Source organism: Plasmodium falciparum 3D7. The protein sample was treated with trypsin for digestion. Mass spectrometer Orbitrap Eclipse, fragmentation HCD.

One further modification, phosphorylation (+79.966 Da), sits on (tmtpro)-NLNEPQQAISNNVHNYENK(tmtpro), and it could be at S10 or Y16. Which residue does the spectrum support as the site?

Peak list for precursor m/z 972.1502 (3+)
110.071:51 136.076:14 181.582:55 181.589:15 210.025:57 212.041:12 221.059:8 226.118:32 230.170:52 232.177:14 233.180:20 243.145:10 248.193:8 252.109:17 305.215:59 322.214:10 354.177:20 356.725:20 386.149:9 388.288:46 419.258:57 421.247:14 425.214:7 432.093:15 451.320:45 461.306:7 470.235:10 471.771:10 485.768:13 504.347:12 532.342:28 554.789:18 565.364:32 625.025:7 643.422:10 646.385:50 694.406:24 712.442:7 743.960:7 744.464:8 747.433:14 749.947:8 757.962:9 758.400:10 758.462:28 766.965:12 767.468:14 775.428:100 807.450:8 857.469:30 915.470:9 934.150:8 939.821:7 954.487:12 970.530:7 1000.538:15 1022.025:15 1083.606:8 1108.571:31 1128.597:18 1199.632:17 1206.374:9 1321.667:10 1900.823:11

There is a fit between y(6)++ at 554.789, y(4) at 857.469 and y(6) at 1108.571 and S10, and none between y(6)++ at 554.789, y(4) at 857.469 and y(6) at 1108.571 and Y16. The site of modification is S10; the peptide is (tmtpro)-NLNEPQQAIS(ph)NNVHNYENK(tmtpro).

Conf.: 0.99
Explained peaks:
451.320 y(1)
565.364 y(2)
694.406 y(3)
857.469 y(4)
1108.571 y(6)
554.789 y(6)++
419.258 b(1)
532.342 b(2)
646.385 b(3)
775.428 b(4)
1000.538 b(6)
1128.597 b(7)
1199.632 b(8)
954.487 y(5)-NH3
758.400 b(4)-NH3
504.347 a(2)
747.433 a(4)
226.118 PQ internal
252.109 HN internal
354.177 PQQ internal
425.214 PQQA internal
110.071 Imm-H
136.076 Imm-Y
305.215 tag ion